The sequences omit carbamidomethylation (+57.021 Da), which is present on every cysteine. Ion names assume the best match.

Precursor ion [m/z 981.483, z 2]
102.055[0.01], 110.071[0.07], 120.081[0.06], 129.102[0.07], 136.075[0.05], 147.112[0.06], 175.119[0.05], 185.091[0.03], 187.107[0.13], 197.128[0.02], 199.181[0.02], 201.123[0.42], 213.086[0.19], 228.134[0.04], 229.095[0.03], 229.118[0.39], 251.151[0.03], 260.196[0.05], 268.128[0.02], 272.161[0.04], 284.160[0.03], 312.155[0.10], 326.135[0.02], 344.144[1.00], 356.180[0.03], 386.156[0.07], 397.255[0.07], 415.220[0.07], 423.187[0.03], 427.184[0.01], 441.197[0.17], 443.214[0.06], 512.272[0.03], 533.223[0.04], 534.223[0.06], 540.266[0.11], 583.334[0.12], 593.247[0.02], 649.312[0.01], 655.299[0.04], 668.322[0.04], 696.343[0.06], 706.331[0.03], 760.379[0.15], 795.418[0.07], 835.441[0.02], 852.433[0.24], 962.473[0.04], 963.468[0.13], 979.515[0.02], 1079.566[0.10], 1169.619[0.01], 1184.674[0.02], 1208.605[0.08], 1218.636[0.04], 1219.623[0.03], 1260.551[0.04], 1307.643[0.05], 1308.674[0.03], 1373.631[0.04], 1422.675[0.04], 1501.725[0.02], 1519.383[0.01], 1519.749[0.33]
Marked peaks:
mz,ion
147.112,y1+ +K
260.196,y2+ +L
397.255,y3+ +H
583.334,y4+ +W
795.418,y6+ +PD
852.433,y7+ +G
1079.566,y9+ +VQ
1208.605,y10+ +E
1519.749,y13+ +PDV
760.379,y13++
229.118,b2+ +DI
344.144,b3+ +D
443.214,b4+ +V
540.266,b5+ +P
655.299,b6+ +D
129.102,y1-H2O+
962.473,y8-H2O+
963.468,y8-NH3+
1501.725,y13-H2O+
326.135,b3-H2O+
201.123,a2+
415.220,a4+
512.272,a5+
185.091,internal PD-CO
197.128,internal VP
213.086,internal PD
228.134,internal VQ
251.151,internal HL
312.155,internal DVP
427.184,internal DVPD
441.197,internal PDVE
649.312,internal PDWHL
668.322,internal PDVEVQ
102.055,imm(E)
110.071,imm(H)
Possible peptides:
#1 DIDVPDVEVQGPDWHLK 99%
Modifications: none
Chemical formula: C88H132N22O29
Calculated mass: 1960.9531 Da
Species: Homo sapiens

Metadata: Sampled organism(s): Homo sapiens. Sample conditions: run type: fraction series; strain: HCCLM3; material: cells; health: hepatocellular carcinoma; method: Q Exactive, data-dependent LC-MS/MS. Fragmented by HCD.